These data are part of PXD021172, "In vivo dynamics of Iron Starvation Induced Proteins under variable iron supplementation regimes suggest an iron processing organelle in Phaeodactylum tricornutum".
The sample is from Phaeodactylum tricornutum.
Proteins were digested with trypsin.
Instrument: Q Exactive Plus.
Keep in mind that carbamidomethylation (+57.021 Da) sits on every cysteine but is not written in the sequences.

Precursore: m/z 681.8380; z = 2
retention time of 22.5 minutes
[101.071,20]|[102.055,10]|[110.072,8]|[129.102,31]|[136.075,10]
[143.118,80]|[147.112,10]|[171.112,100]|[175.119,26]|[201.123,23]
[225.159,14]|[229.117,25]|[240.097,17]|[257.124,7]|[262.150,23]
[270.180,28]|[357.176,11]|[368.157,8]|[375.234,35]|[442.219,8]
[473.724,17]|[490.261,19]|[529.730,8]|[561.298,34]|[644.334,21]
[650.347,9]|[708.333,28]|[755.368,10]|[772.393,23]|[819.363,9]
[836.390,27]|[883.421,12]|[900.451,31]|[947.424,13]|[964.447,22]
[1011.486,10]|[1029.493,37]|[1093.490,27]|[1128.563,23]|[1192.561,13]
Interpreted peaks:
m/z 171.112: b2
m/z 143.118: a2
m/z 1029.493: y9-64
m/z 375.234: y3
m/z 561.298: y5
m/z 900.451: y8-64
m/z 270.180: b3
m/z 708.333: y6
m/z 836.390: y7
m/z 1093.490: y9
m/z 175.119: y1
m/z 229.117: internal VE
m/z 772.393: y7-64
m/z 201.123: internal LS
m/z 1128.563: y10-64
m/z 262.150: y2
m/z 964.447: y8
m/z 644.334: y6-64
m/z 101.071: imm(Q)
m/z 490.261: y4
m/z 473.724: y8-18^2
m/z 1192.561: y10
m/z 947.424: y8-17
m/z 357.176: internal VEQ
m/z 102.055: imm(E)
m/z 819.363: y7-17
m/z 257.124: internal QQ
Top hit: AVVEQQM[Oxidation]ADLSR
Estimated probability: 0.99
Lower-ranked matches: -
Modifications: oxidation on M7
Mass error: +0.4 ppm
Intensity explained: 83%
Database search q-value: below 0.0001
Protein: S1 motif domain-containing protein (PHATRDRAFT_10847, B7FU58)
Position in protein: 177-188
Taxon: Phaeodactylum tricornutum
Order not shown by the fragments: A1-V2